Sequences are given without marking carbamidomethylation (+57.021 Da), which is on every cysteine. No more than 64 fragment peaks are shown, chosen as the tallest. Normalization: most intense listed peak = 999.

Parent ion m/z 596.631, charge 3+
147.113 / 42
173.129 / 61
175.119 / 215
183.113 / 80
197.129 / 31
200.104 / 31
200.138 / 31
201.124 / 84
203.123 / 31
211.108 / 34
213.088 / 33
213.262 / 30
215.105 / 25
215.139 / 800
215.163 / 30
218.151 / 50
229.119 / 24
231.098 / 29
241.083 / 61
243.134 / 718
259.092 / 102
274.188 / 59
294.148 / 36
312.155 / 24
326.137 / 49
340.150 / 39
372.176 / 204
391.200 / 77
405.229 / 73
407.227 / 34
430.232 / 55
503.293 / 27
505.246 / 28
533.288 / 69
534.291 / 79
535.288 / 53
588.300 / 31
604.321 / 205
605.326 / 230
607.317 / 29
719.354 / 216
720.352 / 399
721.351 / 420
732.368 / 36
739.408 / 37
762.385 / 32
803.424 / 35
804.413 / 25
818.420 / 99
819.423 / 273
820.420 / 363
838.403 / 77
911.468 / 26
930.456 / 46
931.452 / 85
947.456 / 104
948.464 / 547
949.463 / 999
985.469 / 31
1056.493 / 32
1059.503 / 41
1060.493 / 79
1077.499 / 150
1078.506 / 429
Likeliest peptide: KGEHLSDAFAQVNPM[Oxidation]K, 0.90
PTMs: oxidation on M15
Matched intensity: 7%
Backbone bonds with an ion: 8 of 15
Taxon: Rattus norvegicus
Stretches of unproven order: K1-A8
Annotation:
m/z 604.321: y_5
m/z 838.403: b_8
m/z 391.200: y_3
m/z 147.113: y_1
m/z 739.408: y_7-CH4SO
m/z 294.148: y_2
m/z 732.368: y_6
m/z 1056.493: b_10
m/z 985.469: b_9
m/z 505.246: y_4
Apparently also in the isolation window: IEEVDAQMVR (2+), giving y_1 175.119, b_2 243.134, y_2 274.188, b_3 372.176, y_3 405.229, y_4 533.288, y_6 719.354, y_7 818.420, y_8 947.456

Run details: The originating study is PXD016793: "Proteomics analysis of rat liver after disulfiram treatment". Organism of origin: Rattus norvegicus. The study asks how long-term dietary disulfiram changes the liver proteome in relation to its anti-obesity effects. Male Sprague-Dawley rats were fed standard diet alone or supplemented with a low or high dose of disulfiram for 12 weeks (8 per group). Livers were analysed by label-free proteomics. Sample conditions: strain: Sprague-Dawley; material: liver; treatment: none (standard diet alone); dose: 0 mg/kg body weight; medium: standard diet; time: 12 weeks. The protease here was trypsin. The measurements used Q Exactive as the mass spectrometer and HCD for fragmentation.